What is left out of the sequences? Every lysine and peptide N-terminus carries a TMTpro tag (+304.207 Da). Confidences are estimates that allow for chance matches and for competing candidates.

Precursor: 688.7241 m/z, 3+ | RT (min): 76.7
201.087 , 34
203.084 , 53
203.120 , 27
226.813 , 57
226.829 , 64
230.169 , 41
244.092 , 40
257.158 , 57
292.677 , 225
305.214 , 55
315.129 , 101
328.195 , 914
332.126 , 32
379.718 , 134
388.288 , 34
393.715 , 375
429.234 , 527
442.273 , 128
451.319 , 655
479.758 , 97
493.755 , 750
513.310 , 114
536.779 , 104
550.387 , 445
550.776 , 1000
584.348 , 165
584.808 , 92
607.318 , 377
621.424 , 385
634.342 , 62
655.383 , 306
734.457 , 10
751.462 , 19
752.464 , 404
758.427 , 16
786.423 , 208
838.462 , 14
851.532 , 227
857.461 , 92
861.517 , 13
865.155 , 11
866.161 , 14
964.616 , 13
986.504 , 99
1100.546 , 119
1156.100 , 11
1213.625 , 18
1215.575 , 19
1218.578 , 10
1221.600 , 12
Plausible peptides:
  HAAAMAENIVMAVK	99%
Modified residues: only the fixed ones
Calculated mass: 2063.1517 Da
Bonds covered: 13 of 13
Taxon: Bdellovibrio bacteriovorus
Precursor neutral mass: 2063.150 Da
Assignments: 201.087 internal AE, 203.084 internal AM, 244.092 internal EN, 257.158 b2 2+, 292.677 b3 2+, 305.214 whole tag, 315.129 internal AEN, 328.195 b4 2+, 332.126 internal MAE, 393.715 b5 2+, 429.234 b6 2+, 442.273 b1, 451.319 y1, 493.755 b7 2+, 513.310 b2, 550.387 y2, 550.776 b8 2+, 584.348 b3, 607.318 b9 2+, 621.424 y3, 655.383 b4, 734.457 y4-H2O, 752.464 y4, 758.427 a5, 786.423 b5, 851.532 y5, 857.461 b6, 964.616 y6, 986.504 b7, 1100.546 b8, 1213.625 b9

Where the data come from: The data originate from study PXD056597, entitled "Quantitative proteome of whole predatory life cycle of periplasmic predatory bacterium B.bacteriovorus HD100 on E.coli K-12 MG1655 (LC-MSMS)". Sample species: Bdellovibrio bacteriovorus HD100. The sample: strain: HD100 and K-12 MG1655; material: cell pellet; genotype: wild type; medium: Ca/HEPES buffer. Protease for the digest: trypsin. Data were collected on Orbitrap Fusion Lumos.